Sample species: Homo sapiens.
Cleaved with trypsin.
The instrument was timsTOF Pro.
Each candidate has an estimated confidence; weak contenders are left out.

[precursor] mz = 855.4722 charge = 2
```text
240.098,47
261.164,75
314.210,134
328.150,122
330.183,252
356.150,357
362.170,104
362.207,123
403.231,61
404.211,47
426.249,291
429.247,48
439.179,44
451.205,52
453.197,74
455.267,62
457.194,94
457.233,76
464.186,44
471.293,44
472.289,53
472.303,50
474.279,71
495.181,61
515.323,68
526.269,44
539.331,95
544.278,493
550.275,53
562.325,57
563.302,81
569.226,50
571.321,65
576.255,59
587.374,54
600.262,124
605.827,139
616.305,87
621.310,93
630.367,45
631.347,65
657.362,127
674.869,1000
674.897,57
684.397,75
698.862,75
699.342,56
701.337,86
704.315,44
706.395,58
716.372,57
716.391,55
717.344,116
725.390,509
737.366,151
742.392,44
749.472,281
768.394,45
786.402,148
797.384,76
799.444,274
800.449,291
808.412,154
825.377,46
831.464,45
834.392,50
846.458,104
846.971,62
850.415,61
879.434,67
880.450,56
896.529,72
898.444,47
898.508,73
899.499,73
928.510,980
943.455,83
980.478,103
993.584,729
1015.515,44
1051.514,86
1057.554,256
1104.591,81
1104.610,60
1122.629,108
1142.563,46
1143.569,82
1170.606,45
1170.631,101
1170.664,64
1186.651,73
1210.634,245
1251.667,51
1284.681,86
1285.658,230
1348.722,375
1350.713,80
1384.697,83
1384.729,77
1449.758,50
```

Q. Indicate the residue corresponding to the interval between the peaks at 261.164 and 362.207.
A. That is a gap of 101.043, so it matches threonine (T) (residue mass 101.048).

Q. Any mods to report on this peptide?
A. No reportable modification.

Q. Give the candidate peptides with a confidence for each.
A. FLTPEEPFPLLGPPR
Confidence: very strong

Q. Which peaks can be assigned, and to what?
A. 261.164 -> b2, 328.150 -> TPE internal, 362.207 -> b3, 426.249 -> y4, 453.197 -> PEEP internal, 455.267 -> PFPL internal, 457.194 -> TPEE internal, 471.293 -> FPLL internal, 539.331 -> y5, 600.262 -> PEEPF internal, 674.869 -> y12 2+, 699.342 -> b6-H2O, 716.391 -> y13-H2O 2+, 717.344 -> b6, 725.390 -> y13 2+, 749.472 -> y7, 846.458 -> precursor-H2O 2+, 896.529 -> y8, 943.455 -> b8-H2O, 993.584 -> y9, 1104.610 -> y10-H2O, 1122.629 -> y10, 1251.667 -> y11, 1284.681 -> b11, 1348.722 -> y12, 1449.758 -> y13

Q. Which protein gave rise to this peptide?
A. Protein FAM199X (FAM199X, Q6PEV8), residues 14 to 28.

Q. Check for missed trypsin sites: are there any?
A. No site was missed.

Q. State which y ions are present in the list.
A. y4, y5, y7, y8, y9, y10, y11, y12 and y13.

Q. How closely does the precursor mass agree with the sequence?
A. m/z calculated: 855.4667. Resulting error: +6.4 ppm.